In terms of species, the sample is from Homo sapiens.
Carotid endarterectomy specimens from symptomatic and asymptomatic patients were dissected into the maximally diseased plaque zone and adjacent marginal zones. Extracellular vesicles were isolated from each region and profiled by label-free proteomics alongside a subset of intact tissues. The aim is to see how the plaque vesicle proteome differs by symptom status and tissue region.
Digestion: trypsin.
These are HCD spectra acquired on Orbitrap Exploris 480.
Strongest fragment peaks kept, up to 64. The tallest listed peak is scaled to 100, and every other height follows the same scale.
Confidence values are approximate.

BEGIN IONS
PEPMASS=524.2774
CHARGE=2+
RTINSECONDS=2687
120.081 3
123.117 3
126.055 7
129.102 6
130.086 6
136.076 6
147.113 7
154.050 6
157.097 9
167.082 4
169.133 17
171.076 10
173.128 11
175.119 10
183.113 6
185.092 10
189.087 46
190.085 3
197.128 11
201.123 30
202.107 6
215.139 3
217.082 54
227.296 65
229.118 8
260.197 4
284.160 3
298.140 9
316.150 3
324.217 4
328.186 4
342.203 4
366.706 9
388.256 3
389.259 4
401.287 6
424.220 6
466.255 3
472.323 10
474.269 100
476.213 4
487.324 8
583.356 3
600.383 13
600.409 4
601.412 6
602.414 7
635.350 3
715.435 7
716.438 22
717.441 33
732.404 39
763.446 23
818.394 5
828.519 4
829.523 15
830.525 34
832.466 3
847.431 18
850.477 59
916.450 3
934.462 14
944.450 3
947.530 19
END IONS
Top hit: LSDPANW[+3.9949]LK
Probability: 85%
Elemental formula: C47H74N12O15
Calculated mass: 1046.5397 Da
Cleavages seen: 6 of 8
Species: Homo sapiens
Measured neutral mass: 1046.540 Da
Peak annotations: y1-H2O at 129.102 | y1-NH3 at 130.086 | y1 at 147.113 | a2 at 173.128 | b2-H2O at 183.113 | b2 at 201.123 | y2 at 260.197 | b3-H2O at 298.140 | b3 at 316.150 | y6^2 at 366.706 | y7^2 at 424.220 | y5 at 635.350 | y6 at 732.404 | y7 at 847.431 | y8-H2O at 916.450 | y8 at 934.462